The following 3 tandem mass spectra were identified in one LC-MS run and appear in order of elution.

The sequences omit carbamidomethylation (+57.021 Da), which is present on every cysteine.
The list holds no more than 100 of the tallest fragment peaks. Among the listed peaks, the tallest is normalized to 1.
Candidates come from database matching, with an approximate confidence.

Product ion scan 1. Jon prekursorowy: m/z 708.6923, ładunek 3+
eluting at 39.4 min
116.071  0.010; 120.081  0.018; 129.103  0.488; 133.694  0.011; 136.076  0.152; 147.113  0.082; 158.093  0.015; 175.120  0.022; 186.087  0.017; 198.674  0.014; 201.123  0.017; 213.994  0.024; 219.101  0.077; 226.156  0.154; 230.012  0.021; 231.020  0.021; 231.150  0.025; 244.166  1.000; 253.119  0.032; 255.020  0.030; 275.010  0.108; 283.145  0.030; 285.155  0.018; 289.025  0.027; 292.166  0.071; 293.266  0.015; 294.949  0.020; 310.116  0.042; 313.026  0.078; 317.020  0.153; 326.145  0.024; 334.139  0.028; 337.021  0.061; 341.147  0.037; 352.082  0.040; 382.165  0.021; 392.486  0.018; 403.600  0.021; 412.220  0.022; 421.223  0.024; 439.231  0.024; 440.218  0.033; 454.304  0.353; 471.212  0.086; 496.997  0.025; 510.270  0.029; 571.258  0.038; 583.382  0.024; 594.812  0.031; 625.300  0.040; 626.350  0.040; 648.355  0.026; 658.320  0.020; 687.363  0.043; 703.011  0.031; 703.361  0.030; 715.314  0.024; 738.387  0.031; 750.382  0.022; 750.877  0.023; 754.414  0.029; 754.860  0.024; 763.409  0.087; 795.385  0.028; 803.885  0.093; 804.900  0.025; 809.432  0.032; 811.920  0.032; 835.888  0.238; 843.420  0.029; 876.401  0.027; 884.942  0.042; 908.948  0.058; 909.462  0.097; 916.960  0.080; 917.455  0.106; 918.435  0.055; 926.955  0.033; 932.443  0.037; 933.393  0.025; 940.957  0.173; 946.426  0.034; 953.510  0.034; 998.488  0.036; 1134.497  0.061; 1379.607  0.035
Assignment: KYFADLAM[Oxidation]NYKHGDPIPK [0.99]
Elemental formula: C98H146N24O27S
Calculated mass: 2123.0510 Da
Fragment matches: 120.081 -> imm(F), 129.103 -> y1-H2O, 136.076 -> imm(Y), 147.113 -> y1, 226.156 -> y2-H2O, 244.166 -> y2, 292.166 -> b2, 310.116 -> HGD internal, 334.139 -> FAD internal, 421.223 -> b3-H2O, 439.231 -> b3, 454.304 -> y4, 510.270 -> b4, 625.300 -> b5, 626.350 -> y6, 658.320 -> y11++, 687.363 -> precursor-CH4SO+++, 703.011 -> precursor-NH3+++, 738.387 -> b6, 750.382 -> y13++, 750.877 -> y13++ iso1, 763.409 -> y7, 809.432 -> b7, 835.888 -> b14++, 843.420 -> y15++, 916.960 -> y16++, 917.455 -> y16++ iso1, 932.443 -> b16-NH3++, 940.957 -> b16++, 998.488 -> y17++

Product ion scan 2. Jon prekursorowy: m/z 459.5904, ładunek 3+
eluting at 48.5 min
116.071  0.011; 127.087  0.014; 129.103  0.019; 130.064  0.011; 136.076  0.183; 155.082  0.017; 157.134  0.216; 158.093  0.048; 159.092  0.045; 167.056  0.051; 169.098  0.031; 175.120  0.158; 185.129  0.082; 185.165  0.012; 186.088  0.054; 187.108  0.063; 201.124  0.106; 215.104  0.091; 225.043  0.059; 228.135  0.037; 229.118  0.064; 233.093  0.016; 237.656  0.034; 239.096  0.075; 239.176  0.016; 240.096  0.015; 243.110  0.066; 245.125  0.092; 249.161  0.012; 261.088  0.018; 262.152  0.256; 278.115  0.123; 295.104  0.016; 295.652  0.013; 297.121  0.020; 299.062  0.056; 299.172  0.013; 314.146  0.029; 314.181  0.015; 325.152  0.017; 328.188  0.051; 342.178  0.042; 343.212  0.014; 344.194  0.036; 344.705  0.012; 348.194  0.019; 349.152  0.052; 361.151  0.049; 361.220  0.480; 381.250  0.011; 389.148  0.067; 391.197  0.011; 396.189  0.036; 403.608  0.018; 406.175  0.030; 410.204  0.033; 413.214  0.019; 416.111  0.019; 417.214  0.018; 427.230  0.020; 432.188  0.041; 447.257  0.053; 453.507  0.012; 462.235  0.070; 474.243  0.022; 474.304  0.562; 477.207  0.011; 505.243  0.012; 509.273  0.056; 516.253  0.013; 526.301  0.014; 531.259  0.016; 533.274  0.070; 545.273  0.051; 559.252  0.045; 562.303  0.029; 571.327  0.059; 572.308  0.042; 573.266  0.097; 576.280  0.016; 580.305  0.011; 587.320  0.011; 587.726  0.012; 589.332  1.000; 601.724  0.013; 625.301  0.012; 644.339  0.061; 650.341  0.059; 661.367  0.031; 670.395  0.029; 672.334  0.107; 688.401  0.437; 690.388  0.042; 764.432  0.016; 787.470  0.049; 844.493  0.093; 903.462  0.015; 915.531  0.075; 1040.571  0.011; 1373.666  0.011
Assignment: ALYNAGVVDLVSR [0.99]
Elemental formula: C61H101N17O19
Calculated mass: 1375.7460 Da
Fragment matches: 136.076 -> imm(Y), 157.134 -> a2, 158.093 -> y1-NH3, 169.098 -> VS-H2O internal, 175.120 -> y1, 185.129 -> b2, 186.088 -> NA internal, 187.108 -> VS internal, 201.124 -> DL-CO internal, 215.104 -> VD internal, 228.135 -> AGV internal, 229.118 -> DL internal, 237.656 -> y4++, 243.110 -> NAG internal, 245.125 -> y2-NH3, 262.152 -> y2, 278.115 -> YN internal, 328.188 -> VDL internal, 342.178 -> NAGV internal, 343.212 -> y3-H2O, 344.194 -> y3-NH3, 344.705 -> y6++, 348.194 -> b3, 349.152 -> YNA internal, 361.220 -> y3, 391.197 -> LYN internal, 406.175 -> YNAG internal, 462.235 -> b4, 474.304 -> y4, 533.274 -> b5, 571.327 -> y5-H2O, 572.308 -> y5-NH3, 573.266 -> b6-NH3, 589.332 -> y5, 670.395 -> y6-H2O, 672.334 -> b7-NH3, 688.401 -> y6, 787.470 -> y7, 844.493 -> y8, 903.462 -> b9, 915.531 -> y9

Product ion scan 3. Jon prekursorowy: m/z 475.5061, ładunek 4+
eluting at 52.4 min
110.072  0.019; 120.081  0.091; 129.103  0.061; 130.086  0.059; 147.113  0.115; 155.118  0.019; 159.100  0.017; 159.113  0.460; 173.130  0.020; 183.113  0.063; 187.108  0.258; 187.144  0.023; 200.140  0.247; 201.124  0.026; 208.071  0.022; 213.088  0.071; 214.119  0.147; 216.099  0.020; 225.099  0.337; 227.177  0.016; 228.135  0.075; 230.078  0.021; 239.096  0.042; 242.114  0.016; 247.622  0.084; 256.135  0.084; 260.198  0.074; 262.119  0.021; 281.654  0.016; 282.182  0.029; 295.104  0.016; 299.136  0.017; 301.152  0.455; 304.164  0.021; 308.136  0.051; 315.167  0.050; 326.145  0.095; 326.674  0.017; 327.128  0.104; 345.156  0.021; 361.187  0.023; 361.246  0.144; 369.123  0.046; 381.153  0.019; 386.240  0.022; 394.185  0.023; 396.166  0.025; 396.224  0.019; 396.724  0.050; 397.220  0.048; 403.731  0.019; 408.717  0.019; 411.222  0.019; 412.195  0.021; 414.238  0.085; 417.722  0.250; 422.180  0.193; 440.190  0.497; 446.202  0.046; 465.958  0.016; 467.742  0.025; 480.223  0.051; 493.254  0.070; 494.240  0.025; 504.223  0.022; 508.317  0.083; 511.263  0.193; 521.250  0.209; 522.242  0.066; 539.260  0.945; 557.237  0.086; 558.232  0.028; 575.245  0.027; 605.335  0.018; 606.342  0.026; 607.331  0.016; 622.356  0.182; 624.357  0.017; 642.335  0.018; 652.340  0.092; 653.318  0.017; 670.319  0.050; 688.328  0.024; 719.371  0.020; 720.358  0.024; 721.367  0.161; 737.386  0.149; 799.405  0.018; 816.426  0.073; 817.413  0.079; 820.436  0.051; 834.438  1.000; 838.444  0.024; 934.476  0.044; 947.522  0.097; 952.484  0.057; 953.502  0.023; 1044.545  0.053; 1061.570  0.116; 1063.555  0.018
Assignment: SHTNVLSVNLPDNFTLK [0.99]
Elemental formula: C84H135N23O27
Calculated mass: 1897.9898 Da
Fragment matches: 110.072 -> imm(H), 120.081 -> imm(F), 129.103 -> y1-H2O, 130.086 -> y1-NH3, 147.113 -> y1, 159.113 -> SV-CO internal, 173.130 -> LS-CO internal, 183.113 -> LS-H2O internal, 187.108 -> SV internal, 200.140 -> NL-CO internal, 201.124 -> LS internal, 213.088 -> PD internal, 214.119 -> NV internal, 216.099 -> TN internal, 225.099 -> b2, 228.135 -> NL internal, 230.078 -> DN internal, 260.198 -> y2, 262.119 -> NF internal, 301.152 -> SVN internal, 308.136 -> b3-H2O, 315.167 -> TNV internal, 326.145 -> b3, 326.674 -> b6++, 327.128 -> PDN internal, 361.187 -> b7-H2O++, 361.246 -> y3, 408.717 -> y7-H2O++, 412.195 -> a4, 414.238 -> NVLS internal, 417.722 -> y7++, 422.180 -> b4-H2O, 440.190 -> b4, 467.742 -> b9-H2O++, 508.317 -> y4, 511.263 -> a5, 521.250 -> b5-H2O, 539.260 -> b5, 575.245 -> PDNFT internal, 605.335 -> y5-NH3, 622.356 -> y5, 652.340 -> b6, 688.328 -> PDNFTL internal, 719.371 -> y6-H2O, 720.358 -> y6-NH3, 721.367 -> b7-H2O, 737.386 -> y6, 816.426 -> y7-H2O, 817.413 -> y7-NH3, 820.436 -> b8-H2O, 834.438 -> y7, 838.444 -> b8, 934.476 -> b9-H2O, 947.522 -> y8, 952.484 -> b9, 1044.545 -> y9-NH3, 1061.570 -> y9

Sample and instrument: The sample was obtained from Homo sapiens. The sample was digested using trypsin. Fragmented using HCD.